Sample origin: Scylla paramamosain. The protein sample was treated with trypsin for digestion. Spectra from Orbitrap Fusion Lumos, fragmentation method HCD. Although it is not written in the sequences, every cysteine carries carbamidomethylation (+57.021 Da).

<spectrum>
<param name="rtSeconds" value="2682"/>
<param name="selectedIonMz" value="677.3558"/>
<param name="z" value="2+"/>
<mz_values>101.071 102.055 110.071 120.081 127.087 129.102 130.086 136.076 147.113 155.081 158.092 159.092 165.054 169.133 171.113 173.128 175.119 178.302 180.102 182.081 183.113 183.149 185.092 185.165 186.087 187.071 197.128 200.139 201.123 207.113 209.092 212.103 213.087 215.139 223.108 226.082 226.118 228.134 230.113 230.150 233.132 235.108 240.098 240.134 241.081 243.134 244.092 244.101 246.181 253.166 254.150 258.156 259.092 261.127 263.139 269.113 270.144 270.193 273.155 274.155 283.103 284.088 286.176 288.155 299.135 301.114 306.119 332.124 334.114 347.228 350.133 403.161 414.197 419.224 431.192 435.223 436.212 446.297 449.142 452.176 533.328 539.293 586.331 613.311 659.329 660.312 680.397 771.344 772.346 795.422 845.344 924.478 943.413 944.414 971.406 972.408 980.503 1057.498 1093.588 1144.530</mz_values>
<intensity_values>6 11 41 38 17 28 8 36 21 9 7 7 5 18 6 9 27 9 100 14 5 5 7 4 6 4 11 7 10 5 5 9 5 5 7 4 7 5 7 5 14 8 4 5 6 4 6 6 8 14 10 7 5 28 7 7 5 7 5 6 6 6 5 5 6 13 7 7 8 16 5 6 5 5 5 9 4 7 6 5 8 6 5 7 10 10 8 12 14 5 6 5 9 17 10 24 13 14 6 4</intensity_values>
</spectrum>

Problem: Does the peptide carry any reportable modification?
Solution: Yes, it bears oxidation on M2.

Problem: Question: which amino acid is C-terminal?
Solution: Lysine, symbol K.

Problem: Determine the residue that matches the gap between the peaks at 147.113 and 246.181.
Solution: The residue matching the gap of 99.068 is valine (V), residue mass 99.068.

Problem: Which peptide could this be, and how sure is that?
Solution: IM(+15.99)IGQDFSVTVK 99%

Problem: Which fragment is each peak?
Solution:
120.081 → imm F
261.127 → b2
129.102 → y1-H2O
147.113 → y1
347.228 → y3
233.132 → a2
980.503 → y9
197.128 → b2-CH4SO
246.181 → y2
130.086 → y1-NH3
680.397 → y6
533.328 → y5
446.297 → y4
101.071 → imm Q
1093.588 → y10
795.422 → y7

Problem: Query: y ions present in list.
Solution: y1, y2, y3, y4, y5, y6, y7, y9 and y10.

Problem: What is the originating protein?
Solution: Transglutaminase-like domain-containing protein (O3P69_012822, A0AAW0TQQ7), residues 645 to 656; number of other genes with the same peptide: 1.

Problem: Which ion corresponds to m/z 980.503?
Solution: The signal at m/z 980.503 is annotated y9: the last 9 residues (GQDFSVTVK), charge 1+.